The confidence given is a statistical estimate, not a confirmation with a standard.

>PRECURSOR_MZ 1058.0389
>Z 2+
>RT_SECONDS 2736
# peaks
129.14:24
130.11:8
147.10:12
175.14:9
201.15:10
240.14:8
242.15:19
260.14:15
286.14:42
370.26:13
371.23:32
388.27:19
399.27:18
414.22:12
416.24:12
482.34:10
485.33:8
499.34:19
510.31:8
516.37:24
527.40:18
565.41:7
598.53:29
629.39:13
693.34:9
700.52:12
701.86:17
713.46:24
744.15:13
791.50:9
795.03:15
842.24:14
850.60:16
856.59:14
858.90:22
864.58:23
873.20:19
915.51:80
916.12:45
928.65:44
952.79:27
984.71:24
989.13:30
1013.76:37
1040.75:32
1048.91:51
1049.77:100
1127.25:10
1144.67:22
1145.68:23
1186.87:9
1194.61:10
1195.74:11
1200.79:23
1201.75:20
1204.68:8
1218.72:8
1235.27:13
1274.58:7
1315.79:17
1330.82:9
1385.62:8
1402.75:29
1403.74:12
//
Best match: LGDLQADSDESQRALQQLK
Posterior probability: 99%
Modifications: none
Chemical formula: C87H147N27O34
Theoretical neutral mass: 2114.0604 Da
Backbone bonds with an ion: 15 of 18
Protein: Unconventional myosin-XVIIIa (Myo18a, Q9JMH9)
Species: Mus musculus
Fragment ions: 129.14 -> y1-H2O+; 147.10 -> y1+; 260.14 -> y2+; 286.14 -> b3+; 370.26 -> y3-H2O+; 371.23 -> a4+ or y3-NH3+; 388.27 -> y3+; 399.27 -> b4+; 499.34 -> a5+ or y4-NH3+; 510.31 -> b5-NH3+; 516.37 -> y4+; 527.40 -> b5+; 598.53 -> b6+; 629.39 -> y5+; 700.52 -> y6+; 713.46 -> b7+; 744.15 -> b14++; 795.03 -> y14++; 856.59 -> y7+; 864.58 -> b16++; 915.51 -> b9+; 928.65 -> b17++; 984.71 -> y8+; 1048.91 -> prec-H2O++; 1200.79 -> y10+; 1201.75 -> y10+ 13C; 1315.79 -> y11+; 1402.75 -> y12+; 1403.74 -> y12+ 13C

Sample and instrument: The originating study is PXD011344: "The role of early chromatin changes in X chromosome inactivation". organism=Mus musculus. Sample details: strain: TX1072 female embryonic stem cell line or derived clone; material: embryonic stem cell nuclear extract; extract: anti-FLAG immunoprecipitation, on-bead digest. The peptides result from digestion with trypsin. Mass spectrometer Orbitrap Fusion, fragmentation HCD. Fragment tolerance: 0.5 m/z.